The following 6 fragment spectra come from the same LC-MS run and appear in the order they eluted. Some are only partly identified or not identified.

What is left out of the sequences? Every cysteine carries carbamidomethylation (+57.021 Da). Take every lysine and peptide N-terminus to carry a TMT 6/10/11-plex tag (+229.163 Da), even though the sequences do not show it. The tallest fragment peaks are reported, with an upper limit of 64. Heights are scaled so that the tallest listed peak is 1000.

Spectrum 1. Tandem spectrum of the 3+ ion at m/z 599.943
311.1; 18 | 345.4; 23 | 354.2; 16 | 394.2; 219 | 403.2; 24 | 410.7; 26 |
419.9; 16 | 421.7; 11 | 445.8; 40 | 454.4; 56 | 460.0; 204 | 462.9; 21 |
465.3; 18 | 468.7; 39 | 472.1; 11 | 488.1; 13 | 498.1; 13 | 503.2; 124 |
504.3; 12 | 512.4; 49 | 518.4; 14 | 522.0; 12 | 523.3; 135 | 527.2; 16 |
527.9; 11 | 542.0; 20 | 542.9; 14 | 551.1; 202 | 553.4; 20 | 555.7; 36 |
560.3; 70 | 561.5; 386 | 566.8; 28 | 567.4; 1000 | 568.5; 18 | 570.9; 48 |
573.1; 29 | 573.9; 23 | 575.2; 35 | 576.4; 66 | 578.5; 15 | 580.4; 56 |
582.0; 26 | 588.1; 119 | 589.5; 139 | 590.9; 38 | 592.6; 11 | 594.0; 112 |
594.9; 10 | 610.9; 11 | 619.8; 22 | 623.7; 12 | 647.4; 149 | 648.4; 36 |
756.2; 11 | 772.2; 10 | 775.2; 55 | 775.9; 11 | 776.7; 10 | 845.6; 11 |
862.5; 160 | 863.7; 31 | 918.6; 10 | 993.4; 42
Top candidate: SHS(+79.97)PSMSQSGSQLR
Posterior probability: 0.90
Lower-ranked matches: S(+79.97)HSPSMSQSGSQLR - 0.05
Same sequence; the site is what is uncertain.
From protein: LIM domain only 7 (Lmo7, A0AAQ4VMW3); Residues: 1621-1634; Residues whose order the peaks leave open: S1-S3, P4-S5, S11-R14
Interpreted peaks (best match):
311.1; 18 (?) | 345.4; 23 (?) | 354.2; 16 (?) | 394.2; 219 (b5-H2O²⁺) | 403.2; 24 (b5²⁺) | 410.7; 26 (?) |
419.9; 16 (?) | 421.7; 11 (?) | 445.8; 40 (?) | 454.4; 56 (?) | 460.0; 204 (?) | 462.9; 21 (?) |
465.3; 18 (?) | 468.7; 39 (b6²⁺) | 472.1; 11 (?) | 488.1; 13 (?) | 498.1; 13 (?) | 503.2; 124 (y4) |
504.3; 12 (y4 M+1) | 512.4; 49 (?) | 518.4; 14 (?) | 522.0; 12 (?) | 523.3; 135 (b3-H3PO4) | 527.2; 16 (?) |
527.9; 11 (?) | 542.0; 20 (?) | 542.9; 14 (?) | 551.1; 202 (?) | 553.4; 20 (?) | 555.7; 36 (?) |
560.3; 70 (y5) | 561.5; 386 (?) | 566.8; 28 (?) | 567.4; 1000 (precursor-H3PO4³⁺) | 568.5; 18 (?) | 570.9; 48 (b9-H3PO4²⁺) |
573.1; 29 (?) | 573.9; 23 (?) | 575.2; 35 (?) | 576.4; 66 (b8²⁺) | 578.5; 15 (?) | 580.4; 56 (?) |
582.0; 26 (?) | 588.1; 119 (?) | 589.5; 139 (y11²⁺) | 590.9; 38 (?) | 592.6; 11 (?) | 594.0; 112 (precursor-H2O³⁺) |
594.9; 10 (?) | 610.9; 11 (?) | 619.8; 22 (b9²⁺) | 623.7; 12 (?) | 647.4; 149 (y6) | 648.4; 36 (?) |
756.2; 11 (?) | 772.2; 10 (?) | 775.2; 55 (y7) | 775.9; 11 (?) | 776.7; 10 (?) | 845.6; 11 (?) |
862.5; 160 (y8) | 863.7; 31 (?) | 918.6; 10 (?) | 993.4; 42 (y9)

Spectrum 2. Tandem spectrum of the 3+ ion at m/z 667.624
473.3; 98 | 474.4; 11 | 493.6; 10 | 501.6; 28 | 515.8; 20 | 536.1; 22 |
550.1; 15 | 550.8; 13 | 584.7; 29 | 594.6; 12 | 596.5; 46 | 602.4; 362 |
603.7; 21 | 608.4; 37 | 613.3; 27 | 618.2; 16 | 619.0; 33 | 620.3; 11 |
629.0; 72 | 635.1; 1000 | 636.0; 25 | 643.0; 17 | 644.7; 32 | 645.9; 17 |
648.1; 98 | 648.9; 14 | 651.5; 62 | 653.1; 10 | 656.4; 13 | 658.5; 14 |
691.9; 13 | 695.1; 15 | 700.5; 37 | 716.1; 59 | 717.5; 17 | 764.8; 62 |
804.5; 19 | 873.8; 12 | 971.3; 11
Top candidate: MHDS(+79.97)HLS(+79.97)SDEPK
Posterior probability: 0.95
Lower-ranked matches: MHDS(+79.97)HLSS(+79.97)DEPK - 0.05
Same sequence; the site is what is uncertain.
From protein: Excitatory amino acid transporter 2 (Slc1a2, P43006); Residues: 18-29; Residues whose order the peaks leave open: M1-D3, S4-L6, S7-D9, P11-K12
Interpreted peaks (best match):
473.3; 98 (y2) | 474.4; 11 (y2 M+1) | 493.6; 10 (?) | 501.6; 28 (?) | 515.8; 20 (b6²⁺) | 536.1; 22 (?) |
550.1; 15 (?) | 550.8; 13 (?) | 584.7; 29 (?) | 594.6; 12 (?) | 596.5; 46 (?) | 602.4; 362 (y3) |
603.7; 21 (?) | 608.4; 37 (?) | 613.3; 27 (b3) | 618.2; 16 (?) | 619.0; 33 (?) | 620.3; 11 (?) |
629.0; 72 (?) | 635.1; 1000 (precursor-H3PO4³⁺) | 636.0; 25 (?) | 643.0; 17 (?) | 644.7; 32 (?) | 645.9; 17 (?) |
648.1; 98 (?) | 648.9; 14 (?) | 651.5; 62 (b9-H3PO4²⁺) | 653.1; 10 (?) | 656.4; 13 (?) | 658.5; 14 (?) |
691.9; 13 (?) | 695.1; 15 (?) | 700.5; 37 (?) | 716.1; 59 (b10-H3PO4²⁺) | 717.5; 17 (?) | 764.8; 62 (?) |
804.5; 19 (?) | 873.8; 12 (?) | 971.3; 11 (?)

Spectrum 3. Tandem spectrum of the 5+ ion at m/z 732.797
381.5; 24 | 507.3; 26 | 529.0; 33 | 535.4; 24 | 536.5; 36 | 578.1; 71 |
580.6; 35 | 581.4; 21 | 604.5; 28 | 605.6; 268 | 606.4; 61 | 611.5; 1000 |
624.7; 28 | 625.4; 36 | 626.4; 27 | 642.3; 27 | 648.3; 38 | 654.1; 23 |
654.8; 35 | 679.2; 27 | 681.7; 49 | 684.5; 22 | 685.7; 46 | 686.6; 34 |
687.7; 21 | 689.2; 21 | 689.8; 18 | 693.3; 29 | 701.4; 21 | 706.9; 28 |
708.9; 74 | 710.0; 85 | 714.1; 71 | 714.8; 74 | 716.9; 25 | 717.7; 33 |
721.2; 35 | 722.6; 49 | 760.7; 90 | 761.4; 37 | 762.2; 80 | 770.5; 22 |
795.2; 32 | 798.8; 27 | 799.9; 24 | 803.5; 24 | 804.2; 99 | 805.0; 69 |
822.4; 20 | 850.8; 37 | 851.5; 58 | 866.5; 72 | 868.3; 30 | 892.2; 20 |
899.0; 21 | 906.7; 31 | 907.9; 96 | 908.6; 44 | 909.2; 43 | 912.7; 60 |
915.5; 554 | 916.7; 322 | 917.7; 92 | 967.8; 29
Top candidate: TPALS(+79.97)PQRPLTTQQPQSGTLKEPDSSK
Posterior probability: 0.40
Lower-ranked matches: T(+79.97)PALSPQRPLTTQQPQSGTLKEPDSSK - 0.40
Same sequence; the site is what is uncertain.
From protein: Synapsin-2 (Syn2, Q64332); Residues: 422-448
Interpreted peaks (best match):
381.5; 24 (?) | 507.3; 26 (?) | 529.0; 33 (?) | 535.4; 24 (?) | 536.5; 36 (?) | 578.1; 71 (?) |
580.6; 35 (?) | 581.4; 21 (?) | 604.5; 28 (?) | 605.6; 268 (y13-H2O³⁺) | 606.4; 61 (?) | 611.5; 1000 (y13³⁺) |
624.7; 28 (?) | 625.4; 36 (?) | 626.4; 27 (?) | 642.3; 27 (?) | 648.3; 38 (?) | 654.1; 23 (?) |
654.8; 35 (?) | 679.2; 27 (?) | 681.7; 49 (?) | 684.5; 22 (?) | 685.7; 46 (?) | 686.6; 34 (?) |
687.7; 21 (?) | 689.2; 21 (?) | 689.8; 18 (?) | 693.3; 29 (?) | 701.4; 21 (?) | 706.9; 28 (?) |
708.9; 74 (?) | 710.0; 85 (?) | 714.1; 71 (?) | 714.8; 74 (?) | 716.9; 25 (?) | 717.7; 33 (?) |
721.2; 35 (?) | 722.6; 49 (?) | 760.7; 90 (y10²⁺) | 761.4; 37 (?) | 762.2; 80 (?) | 770.5; 22 (?) |
795.2; 32 (?) | 798.8; 27 (?) | 799.9; 24 (?) | 803.5; 24 (?) | 804.2; 99 (y11²⁺) | 805.0; 69 (?) |
822.4; 20 (?) | 850.8; 37 (?) | 851.5; 58 (?) | 866.5; 72 (?) | 868.3; 30 (?) | 892.2; 20 (?) |
899.0; 21 (?) | 906.7; 31 (?) | 907.9; 96 (y13-H2O²⁺ or y13-NH3²⁺) | 908.6; 44 (?) | 909.2; 43 (?) | 912.7; 60 (?) |
915.5; 554 (b14²⁺) | 916.7; 322 (?) | 917.7; 92 (?) | 967.8; 29 (?)

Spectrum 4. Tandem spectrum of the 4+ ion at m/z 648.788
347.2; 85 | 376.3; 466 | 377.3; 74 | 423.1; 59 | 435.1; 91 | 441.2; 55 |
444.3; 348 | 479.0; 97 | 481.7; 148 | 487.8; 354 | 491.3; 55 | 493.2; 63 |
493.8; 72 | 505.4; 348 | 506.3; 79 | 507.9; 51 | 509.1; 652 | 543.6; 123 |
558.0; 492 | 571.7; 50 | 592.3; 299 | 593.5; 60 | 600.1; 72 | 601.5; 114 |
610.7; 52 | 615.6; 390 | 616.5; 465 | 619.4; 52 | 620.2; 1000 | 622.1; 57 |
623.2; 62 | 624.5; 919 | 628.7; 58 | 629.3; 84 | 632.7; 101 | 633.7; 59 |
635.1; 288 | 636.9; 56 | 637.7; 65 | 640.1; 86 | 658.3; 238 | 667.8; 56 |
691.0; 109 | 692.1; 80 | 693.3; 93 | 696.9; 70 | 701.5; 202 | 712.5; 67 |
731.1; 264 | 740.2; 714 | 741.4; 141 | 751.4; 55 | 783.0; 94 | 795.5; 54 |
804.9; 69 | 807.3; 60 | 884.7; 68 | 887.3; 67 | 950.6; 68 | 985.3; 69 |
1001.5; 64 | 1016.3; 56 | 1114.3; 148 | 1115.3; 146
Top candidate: ES(+79.97)ESDQEPEEEIGMTSEK
Posterior probability: 0.45
Lower-ranked matches: ESES(+79.97)DQEPEEEIGMTSEK - 0.45
Same sequence; the site is what is uncertain.
From protein: Ankyrin-2 (Ank2, Q8C8R3); Residues: 1425-1442
Interpreted peaks (best match):
347.2; 85 (y4²⁺) | 376.3; 466 (y1) | 377.3; 74 (y1 M+1) | 423.1; 59 (?) | 435.1; 91 (?) | 441.2; 55 (?) |
444.3; 348 (?) | 479.0; 97 (?) | 481.7; 148 (?) | 487.8; 354 (?) | 491.3; 55 (?) | 493.2; 63 (?) |
493.8; 72 (?) | 505.4; 348 (y2) | 506.3; 79 (y2 M+1) | 507.9; 51 (?) | 509.1; 652 (?) | 543.6; 123 (?) |
558.0; 492 (?) | 571.7; 50 (?) | 592.3; 299 (y3) | 593.5; 60 (y3 M+1) | 600.1; 72 (?) | 601.5; 114 (?) |
610.7; 52 (?) | 615.6; 390 (?) | 616.5; 465 (?) | 619.4; 52 (?) | 620.2; 1000 (?) | 622.1; 57 (?) |
623.2; 62 (?) | 624.5; 919 (precursor-H3PO4⁴⁺) | 628.7; 58 (?) | 629.3; 84 (?) | 632.7; 101 (?) | 633.7; 59 (?) |
635.1; 288 (?) | 636.9; 56 (?) | 637.7; 65 (?) | 640.1; 86 (?) | 658.3; 238 (?) | 667.8; 56 (?) |
691.0; 109 (?) | 692.1; 80 (?) | 693.3; 93 (y4) | 696.9; 70 (?) | 701.5; 202 (?) | 712.5; 67 (?) |
731.1; 264 (?) | 740.2; 714 (y11²⁺) | 741.4; 141 (?) | 751.4; 55 (?) | 783.0; 94 (?) | 795.5; 54 (?) |
804.9; 69 (?) | 807.3; 60 (?) | 884.7; 68 (?) | 887.3; 67 (b6-H3PO4) | 950.6; 68 (b14²⁺) | 985.3; 69 (b6) |
1001.5; 64 (?) | 1016.3; 56 (b7-H3PO4) | 1114.3; 148 (b7) | 1115.3; 146 (?)

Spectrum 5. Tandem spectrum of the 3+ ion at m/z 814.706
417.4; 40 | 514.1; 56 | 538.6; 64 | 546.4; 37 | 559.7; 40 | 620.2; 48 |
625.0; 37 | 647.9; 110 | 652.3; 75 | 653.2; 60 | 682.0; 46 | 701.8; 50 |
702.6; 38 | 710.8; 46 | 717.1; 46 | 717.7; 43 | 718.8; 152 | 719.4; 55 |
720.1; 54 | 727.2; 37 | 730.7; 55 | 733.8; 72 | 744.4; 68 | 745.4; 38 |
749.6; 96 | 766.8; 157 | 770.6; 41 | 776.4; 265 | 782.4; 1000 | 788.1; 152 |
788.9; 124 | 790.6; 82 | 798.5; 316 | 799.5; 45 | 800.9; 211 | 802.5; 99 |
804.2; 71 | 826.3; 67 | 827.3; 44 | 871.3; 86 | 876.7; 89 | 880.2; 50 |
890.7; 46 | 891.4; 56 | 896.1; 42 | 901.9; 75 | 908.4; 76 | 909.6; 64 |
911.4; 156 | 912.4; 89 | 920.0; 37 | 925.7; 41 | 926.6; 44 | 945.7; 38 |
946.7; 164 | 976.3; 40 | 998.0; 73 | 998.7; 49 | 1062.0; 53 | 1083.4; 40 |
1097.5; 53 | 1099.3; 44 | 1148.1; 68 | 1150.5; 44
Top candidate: TPPSNLS(+79.97)PIEDAS(+79.97)PTEELR
Posterior probability: 0.55
Lower-ranked matches: T(+79.97)PPSNLSPIEDAS(+79.97)PTEELR - 0.30; TPPS(+79.97)NLSPIEDAS(+79.97)PTEELR - 0.05
Same sequence; the site is what is uncertain.
Interpreted peaks (best match):
417.4; 40 (?) | 514.1; 56 (?) | 538.6; 64 (?) | 546.4; 37 (y4) | 559.7; 40 (?) | 620.2; 48 (?) |
625.0; 37 (?) | 647.9; 110 (?) | 652.3; 75 (?) | 653.2; 60 (?) | 682.0; 46 (?) | 701.8; 50 (?) |
702.6; 38 (?) | 710.8; 46 (?) | 717.1; 46 (?) | 717.7; 43 (?) | 718.8; 152 (y12²⁺) | 719.4; 55 (?) |
720.1; 54 (?) | 727.2; 37 (?) | 730.7; 55 (?) | 733.8; 72 (?) | 744.4; 68 (y6) | 745.4; 38 (y6 M+1) |
749.6; 96 (?) | 766.8; 157 (b12²⁺) | 770.6; 41 (?) | 776.4; 265 (?) | 782.4; 1000 (precursor-H3PO4³⁺) | 788.1; 152 (?) |
788.9; 124 (?) | 790.6; 82 (?) | 798.5; 316 (?) | 799.5; 45 (?) | 800.9; 211 (b13-H3PO4²⁺) | 802.5; 99 (y13²⁺) |
804.2; 71 (?) | 826.3; 67 (?) | 827.3; 44 (?) | 871.3; 86 (?) | 876.7; 89 (?) | 880.2; 50 (?) |
890.7; 46 (?) | 891.4; 56 (?) | 896.1; 42 (?) | 901.9; 75 (?) | 908.4; 76 (b7-H3PO4) | 909.6; 64 (?) |
911.4; 156 (y7) | 912.4; 89 (y7 M+1) | 920.0; 37 (?) | 925.7; 41 (?) | 926.6; 44 (?) | 945.7; 38 (?) |
946.7; 164 (?) | 976.3; 40 (?) | 998.0; 73 (?) | 998.7; 49 (?) | 1062.0; 53 (?) | 1083.4; 40 (?) |
1097.5; 53 (y9) | 1099.3; 44 (?) | 1148.1; 68 (?) | 1150.5; 44 (?)

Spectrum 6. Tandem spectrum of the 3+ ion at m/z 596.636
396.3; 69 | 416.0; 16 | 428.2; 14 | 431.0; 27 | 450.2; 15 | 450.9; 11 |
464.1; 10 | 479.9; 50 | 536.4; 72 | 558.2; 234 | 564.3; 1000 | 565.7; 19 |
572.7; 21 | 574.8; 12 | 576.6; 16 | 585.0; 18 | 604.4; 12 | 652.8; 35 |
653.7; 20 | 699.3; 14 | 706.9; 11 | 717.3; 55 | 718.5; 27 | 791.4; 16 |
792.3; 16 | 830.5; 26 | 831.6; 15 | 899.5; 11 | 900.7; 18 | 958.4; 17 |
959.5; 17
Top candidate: NPYLLS(+79.97)PTEAFAR
Posterior probability: 0.90
From protein: Disks large-associated protein 4 (Dlgap4, B1AZP2); Residues: 30-42; Residues whose order the peaks leave open: N1-L4, P7-R13
Interpreted peaks:
396.3; 69 (y7²⁺) | 416.0; 16 (?) | 428.2; 14 (?) | 431.0; 27 (y8-H3PO4²⁺) | 450.2; 15 (?) | 450.9; 11 (?) |
464.1; 10 (?) | 479.9; 50 (y8²⁺) | 536.4; 72 (y9²⁺) | 558.2; 234 (?) | 564.3; 1000 (precursor-H3PO4³⁺) | 565.7; 19 (?) |
572.7; 21 (?) | 574.8; 12 (?) | 576.6; 16 (?) | 585.0; 18 (?) | 604.4; 12 (?) | 652.8; 35 (?) |
653.7; 20 (?) | 699.3; 14 (?) | 706.9; 11 (?) | 717.3; 55 (b4) | 718.5; 27 (b4 M+1) | 791.4; 16 (?) |
792.3; 16 (?) | 830.5; 26 (b5) | 831.6; 15 (b5 M+1) | 899.5; 11 (b6-H3PO4) | 900.7; 18 (?) | 958.4; 17 (?) |
959.5; 17 (?)

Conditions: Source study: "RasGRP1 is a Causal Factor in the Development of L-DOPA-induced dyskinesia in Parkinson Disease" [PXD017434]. The biological material was derived from Mus musculus. Sample details: material: striatum; treatment: L-DOPA; extract: phosphopeptide enrichment (Fe-NTA). Cleavage enzyme: trypsin. Acquisition: CID on Orbitrap Fusion. Fragment m/z values are accurate only to about 0.5.